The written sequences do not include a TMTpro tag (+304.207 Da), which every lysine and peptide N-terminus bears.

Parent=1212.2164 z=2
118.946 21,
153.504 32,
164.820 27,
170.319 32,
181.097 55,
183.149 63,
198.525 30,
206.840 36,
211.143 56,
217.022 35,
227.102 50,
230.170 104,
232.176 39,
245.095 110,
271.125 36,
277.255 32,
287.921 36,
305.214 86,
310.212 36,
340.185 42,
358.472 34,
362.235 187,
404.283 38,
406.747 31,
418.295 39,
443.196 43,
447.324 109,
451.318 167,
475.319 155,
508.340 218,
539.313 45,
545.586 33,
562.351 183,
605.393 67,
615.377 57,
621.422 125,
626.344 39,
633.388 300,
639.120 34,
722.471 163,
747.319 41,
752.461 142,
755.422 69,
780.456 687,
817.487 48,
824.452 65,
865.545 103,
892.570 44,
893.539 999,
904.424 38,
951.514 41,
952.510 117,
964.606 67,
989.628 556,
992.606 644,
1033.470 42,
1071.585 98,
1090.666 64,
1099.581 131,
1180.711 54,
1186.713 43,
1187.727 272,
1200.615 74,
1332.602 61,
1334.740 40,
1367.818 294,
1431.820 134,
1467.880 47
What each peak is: 245.10 internal-PM(ox) | 305.21 tag ion | 310.21 internal-LVP | 362.24 b1 | 443.20 internal-PM(ox)PT | 447.32 a2 | 451.32 y1 | 475.32 b2 | 508.34 y2 | 539.31 internal-PGLTLG | 562.35 b3 | 605.39 a4 | 615.38 b4-H2O | 621.42 y3 | 633.39 b4 | 722.47 y4 | 752.46 a5 | 780.46 b5 | 865.55 a6 | 892.57 y6 | 893.54 b6 | 964.61 a7 | 989.63 y7 | 992.61 b7 | 1187.73 y9 | 1367.82 y11-CH4SO | 1431.82 y11
Top hit: GISAFLVPM(ox)PTPGLTLGK [0.99]
Modified residues: oxidation on M9
Calculated monoisotopic mass: 2422.4155 Da
Mass error: +1.1 ppm
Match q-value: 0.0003
Neutral mass: 2422.418 Da
Residues the ladder does not order: P8-M9, P10-T11, G13-L14

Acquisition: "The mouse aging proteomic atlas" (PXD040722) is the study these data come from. Source organism: Mus musculus. The peptides come from proteins digested with trypsin. Spectra from Orbitrap Fusion Lumos.